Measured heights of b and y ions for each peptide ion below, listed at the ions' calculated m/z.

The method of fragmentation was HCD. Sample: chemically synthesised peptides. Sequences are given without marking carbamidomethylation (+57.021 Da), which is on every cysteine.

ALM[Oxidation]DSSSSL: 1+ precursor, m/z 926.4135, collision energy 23
185.128 20 b2
306.166 20 y3
332.164 220 b3
393.198 30 y4
447.191 460 b4
480.230 100 y5
534.223 999 b5
595.257 180 y6
621.255 699 b6
708.287 699 b7
742.292 629 y7
795.319 809 b8
855.376 60 y8

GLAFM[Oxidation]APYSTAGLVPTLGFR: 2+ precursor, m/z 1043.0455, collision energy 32
171.113 50 b2
175.119 50 y1
242.150 120 b3
379.209 70 y3
492.293 20 y4
536.254 40 b5
607.291 60 b6
690.393 649 y6
739.904 40 y14 2+
775.422 30 y15 2+
789.462 160 y7
902.546 40 y8
959.567 220 y9
1030.604 180 y10
1131.652 160 y11
1218.684 180 y12
1381.747 70 y13
1478.800 999 y14
1549.837 270 y15
1696.873 30 y16

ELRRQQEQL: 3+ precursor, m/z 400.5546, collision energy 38
132.102 550 y1
243.134 306 b2
278.172 204 b4 2+
342.201 347 b5 2+
406.230 877 b6 2+
470.752 958 b7 2+
479.265 999 y7 2+
517.262 245 y4
534.781 285 b8 2+
683.395 122 b5
811.453 82 b6

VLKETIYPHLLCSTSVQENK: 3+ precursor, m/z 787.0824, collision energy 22
147.113 58 y1
213.160 269 b2
261.156 231 y2
341.255 231 b3
390.198 96 y3
470.297 307 b4
518.257 154 y4
541.306 327 b9 2+
571.345 134 b5
597.848 538 b10 2+
617.325 77 y5
639.822 115 y11 2+
654.390 519 b11 2+
684.429 307 b6
704.357 115 y6
708.351 77 y12 2+
734.405 250 b12 2+
756.877 730 y13 2+
777.921 154 b13 2+
805.405 154 y7
828.445 77 b14 2+
838.409 673 y14 2+
847.492 288 b7
892.437 269 y8
894.951 231 y15 2+
921.495 115 b16 2+
945.475 519 y16 2+
1009.996 999 y17 2+
1050.046 134 b18 2+
1052.468 365 y9
1074.044 576 y18 2+
1081.604 58 b9
1165.552 346 y10
1278.636 115 y11

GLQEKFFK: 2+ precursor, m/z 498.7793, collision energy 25
147.113 539 y1
171.113 669 b2
294.181 270 y2
299.171 270 b3
413.727 979 y6 2+
428.214 170 b4
441.250 300 y3
470.269 340 y7 2+
556.309 70 b5
569.345 320 y4
698.387 729 y5
703.377 220 b6
826.446 999 y6
850.446 330 b7

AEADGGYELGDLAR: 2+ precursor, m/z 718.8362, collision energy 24
175.119 100 y1
201.087 999 b2
246.156 120 y2
272.124 310 b3
359.240 150 y3
387.151 250 b4
444.173 80 b5
468.743 10 y8 2+
474.267 100 y4
501.194 110 b6
525.764 40 y10 2+
531.289 779 y5
583.278 40 y11 2+
618.796 430 y12 2+
644.373 549 y6
664.257 130 b7
683.318 60 y13 2+
773.415 649 y7
793.300 110 b8
906.384 80 b9
936.479 300 y8
963.405 20 b10
993.500 280 y9
1050.521 490 y10
1078.432 20 b11
1165.548 400 y11
1191.516 20 b12
1236.585 330 y12

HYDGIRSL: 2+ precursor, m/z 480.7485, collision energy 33
110.071 999 imm(H)
132.102 180 y1
219.134 190 y2
301.130 260 b2
371.685 40 b6 2+
375.235 20 y3
415.201 20 b7 2+
416.156 30 b3
473.178 30 b4
545.341 549 y5
586.262 30 b5
660.367 559 y6
823.431 829 y7

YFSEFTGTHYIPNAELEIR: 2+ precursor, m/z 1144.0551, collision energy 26
288.203 125 y2
530.330 62 y4
880.952 125 y15 2+
941.505 999 y8
988.989 125 y17 2+
1054.589 250 y9
1070.458 125 b9
1217.652 250 y10
1233.521 250 b10
1346.605 437 b11
1354.711 187 y11
1512.781 125 y13
1613.828 62 y14

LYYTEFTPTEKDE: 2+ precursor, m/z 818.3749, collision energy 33
148.060 26 y1
263.087 51 y2
277.155 807 b2
359.666 13 y6 2+
391.182 384 y3
440.218 90 b3
520.225 154 y4
541.266 51 b4
621.273 77 y5
670.308 26 b5
718.325 999 y6
819.373 295 y7
966.441 141 y8
1095.484 115 y9
1196.532 192 y10
1359.595 166 y11
1522.658 26 y12

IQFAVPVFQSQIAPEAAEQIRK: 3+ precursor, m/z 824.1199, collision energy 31
147.113 30 y1
242.150 599 b2
303.214 40 y2
389.218 220 b3
416.298 10 y3
460.255 190 b4
521.288 60 y9 2+
544.357 50 y4
556.807 30 y10 2+
559.324 110 b5
673.399 30 y5
720.894 30 y13 2+
744.436 50 y6
755.445 10 b7
784.923 40 y14 2+
815.473 70 y7
858.457 150 y15 2+
907.992 20 y16 2+
944.516 30 y8
956.518 999 y17 2+
1006.052 90 y18 2+
1041.569 599 y9
1112.606 370 y10
1115.105 180 y20 2+
1117.604 20 b10
1225.690 150 y11
1353.749 60 y12
1440.781 130 y13
1568.839 40 y14
1715.907 30 y15
1912.029 20 y17

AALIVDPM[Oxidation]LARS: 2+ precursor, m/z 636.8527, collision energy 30
143.081 100 b2
256.166 999 b3
262.151 40 y2
333.188 30 y3
345.684 110 y6 2+
369.250 270 b4
403.197 30 y7 2+
446.272 20 y4
452.731 20 y8 2+
468.318 40 b5
509.273 30 y9 2+
565.816 10 y10 2+
583.345 20 b6
593.308 10 y5
690.360 809 y6
805.387 400 y7
904.456 639 y8
1017.540 170 y9
1130.624 20 y10

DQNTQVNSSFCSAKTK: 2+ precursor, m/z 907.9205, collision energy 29
147.113 80 y1
244.093 629 b2
248.160 220 y2
358.136 200 b3
376.255 150 y3
447.293 90 y4
459.183 380 b4
534.325 200 y5
587.242 180 b5
678.832 50 y12 2+
686.310 180 b6
694.355 250 y6
729.356 110 y13 2+
786.378 220 y14 2+
841.424 190 y7
850.407 140 y15 2+
928.456 220 y8
1015.488 390 y9
1129.531 999 y10
1228.599 679 y11
1356.658 270 y12
1457.705 180 y13
1571.748 140 y14
1668.728 40 b15

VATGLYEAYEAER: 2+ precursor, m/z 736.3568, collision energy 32
171.113 210 b2
175.119 130 y1
272.160 170 b3
304.162 30 y2
329.182 50 b4
375.199 130 y3
442.266 40 b5
504.241 110 y4
515.727 10 y8 2+
667.305 240 y5
738.342 480 y6
867.384 589 y7
1030.448 999 y8
1143.532 170 y9
1200.553 340 y10
1301.601 220 y11
1372.638 60 y12

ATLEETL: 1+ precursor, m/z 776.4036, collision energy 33
132.102 461 y1
173.092 538 b2
233.150 973 y2
286.176 307 b3
362.192 102 y3
415.219 999 b4
544.261 256 b5
604.319 102 y5
645.309 179 b6